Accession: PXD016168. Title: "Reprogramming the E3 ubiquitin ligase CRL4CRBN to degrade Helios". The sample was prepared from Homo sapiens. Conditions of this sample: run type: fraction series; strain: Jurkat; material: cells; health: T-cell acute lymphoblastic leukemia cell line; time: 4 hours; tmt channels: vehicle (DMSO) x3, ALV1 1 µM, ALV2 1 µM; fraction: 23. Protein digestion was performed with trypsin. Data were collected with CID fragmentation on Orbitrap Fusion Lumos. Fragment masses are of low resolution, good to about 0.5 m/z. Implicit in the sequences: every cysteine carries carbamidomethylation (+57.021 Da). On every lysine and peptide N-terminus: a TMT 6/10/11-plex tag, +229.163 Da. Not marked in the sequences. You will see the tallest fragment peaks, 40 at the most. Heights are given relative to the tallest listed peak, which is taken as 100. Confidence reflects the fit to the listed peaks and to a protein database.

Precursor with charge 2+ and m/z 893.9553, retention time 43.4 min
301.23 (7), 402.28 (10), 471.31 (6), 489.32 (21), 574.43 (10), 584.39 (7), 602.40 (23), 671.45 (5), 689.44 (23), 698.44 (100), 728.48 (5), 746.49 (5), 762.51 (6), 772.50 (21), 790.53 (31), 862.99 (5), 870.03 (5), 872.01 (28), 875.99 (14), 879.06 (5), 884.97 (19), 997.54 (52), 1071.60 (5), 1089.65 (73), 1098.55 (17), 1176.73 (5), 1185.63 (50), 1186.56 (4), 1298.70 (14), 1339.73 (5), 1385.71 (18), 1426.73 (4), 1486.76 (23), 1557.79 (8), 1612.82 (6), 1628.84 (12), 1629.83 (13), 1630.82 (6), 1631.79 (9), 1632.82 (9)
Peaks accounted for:
301.23  b1
402.28  b2
471.31  b3-18
489.32  b3
574.43  a4
584.39  b4-18
602.40  b4
671.45  b5-18
689.44  b5
698.44  y6
762.51  a6
772.50  b6-18
790.53  b6
884.97  prec-18^2+
997.54  y9
1071.60  b9-18
1089.65  b9
1098.55  y10
1176.73  b10
1185.63  y11
1186.56  y11 iso1
1298.70  y12
1339.73  b11
1385.71  y13
1426.73  b12
1486.76  y14
1612.82  b14
Suggested sequence: ATSISTPSDSYSSVR
Confidence: 0.99
Formula: C72[13C]4H124N19[15N]O29; Monoisotopic mass: 1785.8948 Da; Mass error: +0.7 ppm; Explained intensity: 82%; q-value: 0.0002; From protein: Centrosomal protein of 192 kDa (CEP192, Q8TEP8); Protein positions: 897-911; Protein's organism: Homo sapiens; Order not shown by the fragments: P7-D9, S13-V14